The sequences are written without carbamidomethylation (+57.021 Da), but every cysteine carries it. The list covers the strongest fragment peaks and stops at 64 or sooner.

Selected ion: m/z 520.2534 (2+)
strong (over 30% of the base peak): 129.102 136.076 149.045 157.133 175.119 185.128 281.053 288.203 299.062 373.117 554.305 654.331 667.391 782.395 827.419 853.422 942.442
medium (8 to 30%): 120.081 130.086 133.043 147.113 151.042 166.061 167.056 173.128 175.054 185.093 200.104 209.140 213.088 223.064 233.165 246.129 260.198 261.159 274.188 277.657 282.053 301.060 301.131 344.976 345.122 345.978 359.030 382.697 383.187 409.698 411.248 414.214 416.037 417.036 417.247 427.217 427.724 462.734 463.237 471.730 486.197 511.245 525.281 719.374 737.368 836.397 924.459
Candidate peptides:
1) PDCLHELR (very high, 99%)
PTMs: only the fixed ones | Chemical formula: C43H70N14O14S | Calculated monoisotopic mass: 1038.4917 Da | Explained intensity: 34% | Backbone bonds with an ion: 7 of 7 | Precursor neutral mass: 1038.492 Da | Termini: one end was not made by the enzyme | Order not shown by the fragments: none
Ion assignments: y1 (175.119) | y2 (288.203) | y3 (417.247) | y4 (554.305) | y4^2+ (277.657) | y5 (667.391) | y6 (827.419) | y6^2+ (414.214) | y7 (942.442) | y7^2+ (471.730) | b2 (213.088) | b3 (373.117) | b4 (486.197) | a2 (185.093) | a3 (345.122) | prec-H2O^2+ (511.245) | imm C(cam) (133.043)

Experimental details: The digesting enzyme was trypsin. The mass spectrometer used for acquisition was Q Exactive HF.